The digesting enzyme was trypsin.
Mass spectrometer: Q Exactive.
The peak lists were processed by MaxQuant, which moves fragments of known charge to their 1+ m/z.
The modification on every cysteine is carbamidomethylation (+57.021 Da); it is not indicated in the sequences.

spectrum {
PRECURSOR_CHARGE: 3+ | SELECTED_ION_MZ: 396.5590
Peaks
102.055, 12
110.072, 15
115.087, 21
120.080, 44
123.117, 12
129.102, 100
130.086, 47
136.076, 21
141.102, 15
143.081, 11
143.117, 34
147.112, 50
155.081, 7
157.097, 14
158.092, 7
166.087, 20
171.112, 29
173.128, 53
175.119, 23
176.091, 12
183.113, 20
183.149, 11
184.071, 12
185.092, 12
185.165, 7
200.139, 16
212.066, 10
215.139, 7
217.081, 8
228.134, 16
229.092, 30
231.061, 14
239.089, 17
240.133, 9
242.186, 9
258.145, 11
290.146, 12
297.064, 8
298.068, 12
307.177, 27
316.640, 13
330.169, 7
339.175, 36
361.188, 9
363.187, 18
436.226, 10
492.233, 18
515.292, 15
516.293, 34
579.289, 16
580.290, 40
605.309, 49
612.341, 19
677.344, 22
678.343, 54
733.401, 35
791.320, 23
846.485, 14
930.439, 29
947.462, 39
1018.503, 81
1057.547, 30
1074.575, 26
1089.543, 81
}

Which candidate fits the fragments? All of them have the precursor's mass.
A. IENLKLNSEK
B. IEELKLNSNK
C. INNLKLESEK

Result: C, INNLKLESEK. The b and y ion matches total 3 for A, 3 for B and 8 for C.

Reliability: secure
Ion assignments: 102.055: immonium E, 129.102: y1-H2O, 130.086: y1-NH3, 147.112: y1, 200.139: a2, 228.134: b2, 258.145: y2-H2O, 363.187: y3, 492.233: y4, 605.309: y5, 733.401: y6, 846.485: y7, 1057.547: y9-NH3, 1074.575: y9